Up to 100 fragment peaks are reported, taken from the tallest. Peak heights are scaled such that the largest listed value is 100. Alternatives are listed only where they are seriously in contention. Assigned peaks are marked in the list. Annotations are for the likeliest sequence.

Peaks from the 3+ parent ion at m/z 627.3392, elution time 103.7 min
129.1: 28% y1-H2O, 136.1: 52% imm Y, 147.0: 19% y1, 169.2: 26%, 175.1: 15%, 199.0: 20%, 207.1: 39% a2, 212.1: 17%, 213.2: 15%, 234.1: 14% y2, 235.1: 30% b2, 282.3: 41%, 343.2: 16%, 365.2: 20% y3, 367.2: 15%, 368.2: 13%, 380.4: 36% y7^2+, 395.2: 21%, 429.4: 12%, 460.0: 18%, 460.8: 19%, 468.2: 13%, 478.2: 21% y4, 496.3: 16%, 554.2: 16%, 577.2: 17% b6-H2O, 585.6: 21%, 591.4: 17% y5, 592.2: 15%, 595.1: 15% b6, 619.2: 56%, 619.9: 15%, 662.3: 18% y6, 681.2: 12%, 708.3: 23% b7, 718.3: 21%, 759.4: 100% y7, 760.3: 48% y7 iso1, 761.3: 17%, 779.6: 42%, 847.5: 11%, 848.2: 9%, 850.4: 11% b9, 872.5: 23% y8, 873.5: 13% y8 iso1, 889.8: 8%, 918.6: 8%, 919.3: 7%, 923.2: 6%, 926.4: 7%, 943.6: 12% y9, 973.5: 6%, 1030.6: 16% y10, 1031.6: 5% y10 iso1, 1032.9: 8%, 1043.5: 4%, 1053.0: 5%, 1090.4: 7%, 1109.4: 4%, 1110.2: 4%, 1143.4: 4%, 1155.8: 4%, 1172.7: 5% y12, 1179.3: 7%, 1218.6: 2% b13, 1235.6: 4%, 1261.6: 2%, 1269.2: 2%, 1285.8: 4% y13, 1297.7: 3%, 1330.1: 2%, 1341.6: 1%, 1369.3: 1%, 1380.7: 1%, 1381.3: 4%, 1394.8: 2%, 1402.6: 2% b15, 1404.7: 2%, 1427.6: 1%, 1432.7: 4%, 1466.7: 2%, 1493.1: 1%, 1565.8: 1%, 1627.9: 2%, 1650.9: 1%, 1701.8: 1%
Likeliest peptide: YAVCSALAASALPALIMSK
Conf.: 99%
Alternatives: none found
Precursor error: +0.6 ppm; Cleavages seen: 13 of 18; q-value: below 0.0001; Residues whose order the peaks leave open: Y1-A2, V3-A6

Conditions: In terms of species, the sample is from Xenopus laevis. Recorded for this sample: material: egg extract; extract: biotinylated H3.3 N-terminal tail peptide pull-down, streptavidin beads. Digested with trypsin. Fragmentation by HCD; spectra measured on Orbitrap Fusion. Expect fragment mass errors of up to 0.5 m/z.